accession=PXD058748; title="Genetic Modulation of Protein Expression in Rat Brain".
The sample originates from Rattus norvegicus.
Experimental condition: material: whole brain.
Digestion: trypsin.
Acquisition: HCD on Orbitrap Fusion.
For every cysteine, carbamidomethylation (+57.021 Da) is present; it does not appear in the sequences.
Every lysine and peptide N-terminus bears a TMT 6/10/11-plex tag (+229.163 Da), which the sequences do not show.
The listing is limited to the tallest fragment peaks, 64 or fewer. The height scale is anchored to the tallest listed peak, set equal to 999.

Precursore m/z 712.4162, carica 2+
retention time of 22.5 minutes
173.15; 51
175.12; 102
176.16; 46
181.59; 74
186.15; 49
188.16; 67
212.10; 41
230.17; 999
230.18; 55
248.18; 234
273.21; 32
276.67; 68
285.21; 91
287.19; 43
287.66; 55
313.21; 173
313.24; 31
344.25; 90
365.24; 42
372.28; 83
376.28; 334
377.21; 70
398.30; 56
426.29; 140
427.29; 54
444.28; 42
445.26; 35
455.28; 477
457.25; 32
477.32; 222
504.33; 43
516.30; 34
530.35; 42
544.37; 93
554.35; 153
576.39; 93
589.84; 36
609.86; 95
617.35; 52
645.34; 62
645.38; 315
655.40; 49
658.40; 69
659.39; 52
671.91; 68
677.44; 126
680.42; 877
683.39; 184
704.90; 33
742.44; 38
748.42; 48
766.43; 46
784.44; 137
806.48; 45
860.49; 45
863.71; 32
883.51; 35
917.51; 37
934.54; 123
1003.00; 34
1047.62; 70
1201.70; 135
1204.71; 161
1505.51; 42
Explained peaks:
ion	m/z
y1 +K	376.28
y2 +T	477.32
y3 +V	576.39
y4 +T	677.44
y5 +E	806.48
y6 +Q	934.54
y7 +L	1047.62
b1 +M(+15.99)	377.21
y6-NH3	917.51
b2-CH4SO	426.29
b3-CH4SO	554.35
b4-CH4SO	683.39
b5-CH4SO	784.44
b6-CH4SO	883.51
prec-CH4SO(2+)	680.42
whole tag	230.17
Peptide: M(+15.99)LQETVTK
Conf.: 99%
Molecular formula: C56[13C]8H112N12[15N]2O19S
Matched intensity: 49%
Source protein: GRIP and coiled-coil domain-containing protein 2 (Gcc2, D3ZZL9)